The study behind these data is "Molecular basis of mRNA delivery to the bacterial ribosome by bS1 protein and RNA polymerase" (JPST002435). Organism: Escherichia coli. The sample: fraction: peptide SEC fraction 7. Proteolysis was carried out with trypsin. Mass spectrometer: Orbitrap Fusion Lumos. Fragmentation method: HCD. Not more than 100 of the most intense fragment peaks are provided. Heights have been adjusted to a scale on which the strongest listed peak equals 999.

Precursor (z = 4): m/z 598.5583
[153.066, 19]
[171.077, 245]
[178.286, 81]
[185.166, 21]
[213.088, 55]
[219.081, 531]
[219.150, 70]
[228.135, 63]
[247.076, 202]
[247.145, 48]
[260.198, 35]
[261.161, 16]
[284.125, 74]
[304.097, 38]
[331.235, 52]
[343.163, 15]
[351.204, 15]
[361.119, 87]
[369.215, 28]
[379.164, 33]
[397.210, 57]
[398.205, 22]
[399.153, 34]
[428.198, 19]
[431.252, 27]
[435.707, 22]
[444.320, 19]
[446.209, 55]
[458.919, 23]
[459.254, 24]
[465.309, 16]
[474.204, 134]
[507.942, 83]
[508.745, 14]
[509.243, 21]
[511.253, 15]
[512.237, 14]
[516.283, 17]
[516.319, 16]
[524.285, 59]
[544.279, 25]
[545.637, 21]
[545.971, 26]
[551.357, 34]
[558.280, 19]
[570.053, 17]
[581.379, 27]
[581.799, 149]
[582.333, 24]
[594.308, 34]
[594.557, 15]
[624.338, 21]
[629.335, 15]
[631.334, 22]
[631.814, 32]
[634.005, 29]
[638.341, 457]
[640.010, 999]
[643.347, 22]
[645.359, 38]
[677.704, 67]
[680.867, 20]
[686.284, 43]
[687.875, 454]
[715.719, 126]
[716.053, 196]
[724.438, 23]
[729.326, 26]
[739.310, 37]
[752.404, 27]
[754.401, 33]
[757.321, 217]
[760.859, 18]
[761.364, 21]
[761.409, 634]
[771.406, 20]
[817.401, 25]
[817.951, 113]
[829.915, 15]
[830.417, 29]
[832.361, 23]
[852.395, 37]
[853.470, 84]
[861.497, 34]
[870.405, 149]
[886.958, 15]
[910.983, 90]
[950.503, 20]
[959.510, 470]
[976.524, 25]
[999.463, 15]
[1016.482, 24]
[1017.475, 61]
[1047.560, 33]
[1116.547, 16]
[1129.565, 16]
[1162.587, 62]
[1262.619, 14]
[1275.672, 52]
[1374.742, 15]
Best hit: DMGGLPDALFVIDADHE[Methyl]HIAIK - strong, 90%
Modifications: methylation on E17
Chemical formula: C107H167N27O33S
Calculated mass: 2390.1940 Da
Error: +4.2 ppm
Matched intensity: 85%
Backbone bonds with an ion: 19 of 21
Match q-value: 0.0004
Source protein: Small ribosomal subunit protein uS2 (rpsB, P0A7V2)
Protein positions: 153-174
Organism: Escherichia coli
Measured neutral mass: 2390.204 Da
Peak assignments: 260.198: y2+, 331.235: y3+, 444.320: y4+, 581.379: y5+, 724.438: y6+, 861.497: y7+, 431.252: y7++, 976.524: y8+, 1047.560: y9+, 524.285: y9++, 1162.587: y10+, 581.799: y10++, 1275.672: y11+, 638.341: y11++, 1374.742: y12+, 687.875: y12++, 458.919: y12+++, 761.409: y13++, 507.942: y13+++, 817.951: y14++, 545.637: y14+++, 853.470: y15++, 910.983: y16++, 959.510: y17++, 640.010: y17+++, 677.704: y18+++, 715.719: y20+++, 247.076: b2+, 304.097: b3+, 361.119: b4+, 474.204: b5+, 686.284: b7+, 757.321: b8+, 870.405: b9+, 1017.475: b10+, 1116.547: b11+, 629.335: y11-H2O++, 752.404: y13-H2O++, 950.503: y17-H2O++, 739.310: b8-H2O+, 852.395: b9-H2O+, 999.463: b10-H2O+, 219.081: a2+, 446.209: a5+, 729.326: a8+, 594.308: precursor-NH3++++, 213.088: PD internal, 219.150: FV-CO internal, 228.135: GGL internal, 247.145: FV internal, 261.161: LF internal, 284.125: PDA internal, 397.210: LPDA internal, 544.279: PDALF internal, 643.347: PDALFV internal, 459.254: y12+++ 13C, 545.971: y14+++ 13C, 594.557: precursor-NH3++++ 13C, 716.053: y20+++ 13C